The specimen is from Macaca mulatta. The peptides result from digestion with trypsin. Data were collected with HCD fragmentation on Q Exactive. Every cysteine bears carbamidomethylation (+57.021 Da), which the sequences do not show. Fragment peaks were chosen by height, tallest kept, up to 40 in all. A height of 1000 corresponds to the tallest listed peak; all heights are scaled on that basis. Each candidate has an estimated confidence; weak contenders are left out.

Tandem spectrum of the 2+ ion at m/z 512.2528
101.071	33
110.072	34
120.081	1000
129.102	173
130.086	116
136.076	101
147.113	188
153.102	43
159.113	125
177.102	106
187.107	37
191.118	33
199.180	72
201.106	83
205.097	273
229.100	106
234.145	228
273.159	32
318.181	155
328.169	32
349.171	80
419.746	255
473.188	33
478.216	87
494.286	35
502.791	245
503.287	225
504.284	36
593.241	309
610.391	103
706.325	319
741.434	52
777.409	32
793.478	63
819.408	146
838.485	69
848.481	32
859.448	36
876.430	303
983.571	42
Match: FGLLDEDSK
Assignment confidence: confident
Elemental formula: C45H70N10O17
Calculated monoisotopic mass: 1022.4920 Da
Precursor error: -1.0 ppm
Cleavages seen: 8 of 8
Source protein: Uncharacterized protein (LOC721200, A0A1D5Q2R8)
Taxon: Macaca mulatta
Observed mass: 1022.491 Da
Residues whose order the peaks leave open: none
Fragment ions: 120.081 -> imm. F; 129.102 -> y1-18; 130.086 -> y1-17; 147.113 -> y1; 177.102 -> a2; 205.097 -> b2; 234.145 -> y2; 318.181 -> b3; 349.171 -> y3; 473.188 -> int(LDED); 478.216 -> y4; 593.241 -> y5; 706.325 -> y6; 819.408 -> y7; 876.430 -> y8